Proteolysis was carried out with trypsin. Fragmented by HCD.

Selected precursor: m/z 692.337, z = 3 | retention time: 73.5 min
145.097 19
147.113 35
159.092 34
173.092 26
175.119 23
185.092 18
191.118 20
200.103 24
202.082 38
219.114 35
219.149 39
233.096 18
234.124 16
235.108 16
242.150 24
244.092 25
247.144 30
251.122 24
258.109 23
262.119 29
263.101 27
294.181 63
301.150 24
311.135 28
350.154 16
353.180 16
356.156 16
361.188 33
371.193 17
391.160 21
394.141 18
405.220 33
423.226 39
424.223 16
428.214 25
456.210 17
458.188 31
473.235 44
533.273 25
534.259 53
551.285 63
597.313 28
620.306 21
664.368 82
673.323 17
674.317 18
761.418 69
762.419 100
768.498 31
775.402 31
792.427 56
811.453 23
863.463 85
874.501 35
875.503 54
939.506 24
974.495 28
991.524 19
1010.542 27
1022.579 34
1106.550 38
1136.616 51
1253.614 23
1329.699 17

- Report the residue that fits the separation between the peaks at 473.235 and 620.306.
  gap=147.071; residue=phenylalanine (F); residue mass=147.068

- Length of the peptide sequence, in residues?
  Its length is 18 residues.

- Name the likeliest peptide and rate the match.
  ATSNVFAMFDQAQIQEFK, probability 99%

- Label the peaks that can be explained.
  145.10	a2
147.11	y1
173.09	b2
191.12	FA-CO internal
200.10	QA internal
202.08	SN internal
219.11	FA internal
219.15	VF-CO internal
235.11	FD-CO internal
242.15	QI internal
244.09	DQ internal
247.14	VF internal
258.11	QE internal
263.10	FD internal
294.18	y2
301.15	SNV internal
350.15	FAM internal
353.18	IQE-H2O internal
356.16	b4-H2O
361.19	NVF internal
371.19	IQE internal
391.16	FDQ internal
394.14	MFD internal
423.23	y3
456.21	b5-NH3
473.24	b5
533.27	y4-H2O
534.26	y4-NH3
551.29	y4
620.31	b6
664.37	y5
674.32	b7-NH3
775.40	y6-NH3
792.43	y6
863.46	y7
974.50	y8-NH3
991.52	y8
1106.55	y9
1253.61	y10

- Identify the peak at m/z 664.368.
  Ion: y5. m/z: 664.368. Corresponds to the last 5 residues (IQEFK), charge 1+.